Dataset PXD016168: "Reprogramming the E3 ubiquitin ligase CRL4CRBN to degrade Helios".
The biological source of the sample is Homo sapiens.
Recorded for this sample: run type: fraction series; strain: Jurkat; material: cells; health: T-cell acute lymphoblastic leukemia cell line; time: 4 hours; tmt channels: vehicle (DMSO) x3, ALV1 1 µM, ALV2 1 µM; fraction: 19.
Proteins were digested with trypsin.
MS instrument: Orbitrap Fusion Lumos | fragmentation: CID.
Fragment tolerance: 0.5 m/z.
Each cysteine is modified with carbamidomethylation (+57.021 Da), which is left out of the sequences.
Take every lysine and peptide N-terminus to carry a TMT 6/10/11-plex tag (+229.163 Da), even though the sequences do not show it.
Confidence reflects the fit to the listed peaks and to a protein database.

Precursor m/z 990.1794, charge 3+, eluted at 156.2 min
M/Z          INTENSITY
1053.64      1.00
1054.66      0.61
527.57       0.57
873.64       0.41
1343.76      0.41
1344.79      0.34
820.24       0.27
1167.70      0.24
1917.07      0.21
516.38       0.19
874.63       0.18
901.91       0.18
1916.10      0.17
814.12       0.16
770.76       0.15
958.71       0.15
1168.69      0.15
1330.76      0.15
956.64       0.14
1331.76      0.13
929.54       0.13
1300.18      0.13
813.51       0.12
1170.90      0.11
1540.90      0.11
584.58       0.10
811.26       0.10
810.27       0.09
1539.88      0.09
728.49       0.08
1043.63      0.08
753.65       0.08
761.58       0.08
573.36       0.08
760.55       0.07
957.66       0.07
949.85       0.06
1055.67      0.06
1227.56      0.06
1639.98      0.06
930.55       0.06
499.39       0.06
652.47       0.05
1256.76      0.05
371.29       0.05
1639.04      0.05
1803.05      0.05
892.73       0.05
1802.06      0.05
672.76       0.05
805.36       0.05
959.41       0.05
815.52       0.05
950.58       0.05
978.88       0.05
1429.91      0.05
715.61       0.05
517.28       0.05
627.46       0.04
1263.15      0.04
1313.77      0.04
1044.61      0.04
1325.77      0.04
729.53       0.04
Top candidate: TGQPFINPDGSPVVYNPPMTQQPVR (prob. 99%)
Modifications: only the fixed ones | Chemical formula: C130[13C]4H207N34[15N]O39S | Calculated monoisotopic mass: 2967.5116 Da | Precursor mass error: +1.6 ppm | Share of listed intensity explained: 81% | Bonds covered: 13 of 24 | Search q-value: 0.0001 | Protein: R3H domain-containing protein 1 (R3HDM1, Q15032) | Species: Homo sapiens | Precursor neutral mass: 2967.516 Da | Residues whose order the peaks leave open: T1-Q3, P4-F5, N7-G10, P12-V13, P18-M19, P23-R25
Interpreted peaks:
371.29,y_3
516.38,b_3
517.28,b_3+i
527.57,y_9^2
584.58,y_10^2
627.46,y_5
715.61,y_12^2
728.49,y_6
729.53,y_6+i
760.55,b_5
761.58,b_13-H2O^2
770.76,b_13^2
811.26,b_14-H2O^2
813.51,y_14^2
820.24,b_14^2
873.64,b_6
874.63,b_6+i
892.73,b_15-H2O^2
901.91,b_15^2
956.64,y_8
957.66,y_8+i
958.71,b_16^2
1053.64,y_9
1054.66,y_9+i
1167.70,y_10
1168.69,y_10+i
1256.76,b_10
1313.77,y_11-NH3
1325.77,b_11-H2O
1330.76,y_11
1331.76,y_11+i
1343.76,b_11
1344.79,b_11+i
1429.91,y_12
1539.88,b_13
1639.04,b_14
1639.98,b_14+i
1802.06,b_15
1803.05,b_15+i
1916.10,b_16
1917.07,b_16+i